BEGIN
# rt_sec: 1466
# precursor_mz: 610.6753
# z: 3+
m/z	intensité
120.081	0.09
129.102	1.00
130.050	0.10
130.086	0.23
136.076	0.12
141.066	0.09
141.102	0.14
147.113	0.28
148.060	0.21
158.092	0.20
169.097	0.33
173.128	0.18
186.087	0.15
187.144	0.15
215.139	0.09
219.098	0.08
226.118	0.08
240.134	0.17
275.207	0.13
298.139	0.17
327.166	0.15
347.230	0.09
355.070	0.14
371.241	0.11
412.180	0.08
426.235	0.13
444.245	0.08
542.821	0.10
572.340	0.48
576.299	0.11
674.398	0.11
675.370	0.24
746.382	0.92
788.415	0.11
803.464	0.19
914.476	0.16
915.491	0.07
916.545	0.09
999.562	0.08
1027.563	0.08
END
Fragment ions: y_1 +K at 147.113, y_3 +TV at 347.230, y_5 +ND at 576.299, y_6 +V at 675.370, y_7 +K at 803.464, y_8 +I at 916.545, y_10++ +PA at 542.821, b_2 +TI at 215.139, b_3 +R at 371.241, b_6 +YPD at 746.382, b_8 +PA at 914.476, b_9 +I at 1027.563, y_1-H2O at 129.102, y_1-NH3 at 130.086, y_4-H2O at 444.245, a_2 at 187.144, a_9 at 999.562, internal PA-CO at 141.102, internal PA at 169.097, immonium Y at 136.076
Candidate sequences:
1. TIRYPDPAIKVNDTVK: secure, 99%
PTMs: none
Elemental formula: C82H136N22O25
Theoretical neutral mass: 1829.0047 Da
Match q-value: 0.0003
Measured neutral mass: 1829.004 Da
Residues whose order the peaks leave open: T1-I2, Y4-D6, P7-A8, N12-D13, T14-V15

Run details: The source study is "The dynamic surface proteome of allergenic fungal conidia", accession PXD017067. Sample details: organism: Alternaria alternata; material: resting conidia. Protein cleavage by trypsin. The mass spectrometer used for acquisition was Q Exactive.